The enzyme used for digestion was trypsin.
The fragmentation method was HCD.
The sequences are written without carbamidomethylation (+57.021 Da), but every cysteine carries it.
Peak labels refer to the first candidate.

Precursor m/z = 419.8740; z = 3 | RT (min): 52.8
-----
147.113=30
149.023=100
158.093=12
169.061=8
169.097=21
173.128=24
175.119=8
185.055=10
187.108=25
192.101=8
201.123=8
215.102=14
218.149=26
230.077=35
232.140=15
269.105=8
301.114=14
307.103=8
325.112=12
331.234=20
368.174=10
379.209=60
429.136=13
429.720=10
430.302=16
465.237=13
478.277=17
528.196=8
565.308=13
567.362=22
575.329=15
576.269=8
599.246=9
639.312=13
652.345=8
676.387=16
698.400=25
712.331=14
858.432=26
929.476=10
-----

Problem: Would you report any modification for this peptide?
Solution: None.

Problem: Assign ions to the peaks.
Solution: 147.113 (y1 +K) | 218.149 (y2 +A) | 331.234 (y3 +L) | 430.302 (y4 +V) | 567.362 (y5 +H) | 698.400 (y6 +M) | 858.432 (y7 +C) | 429.720 (y7++) | 929.476 (y8 +A) | 465.237 (y8++) | 215.102 (b2 +VD) | 201.123 (y2-NH3) | 187.108 (a2) | 301.114 (DNA internal) | 368.174 (MHV internal) | 429.136 (CMH internal)

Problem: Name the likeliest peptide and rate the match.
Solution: VDNACMHVLAK (confidence 0.99)
Probable second peptide in the scan: EGSSVFGR, charge 2, m/z 419.71; its peaks: 175.119 (y1) | 232.140 (y2) | 379.209 (y3) | 478.277 (y4) | 565.308 (y5) | 652.345 (y6)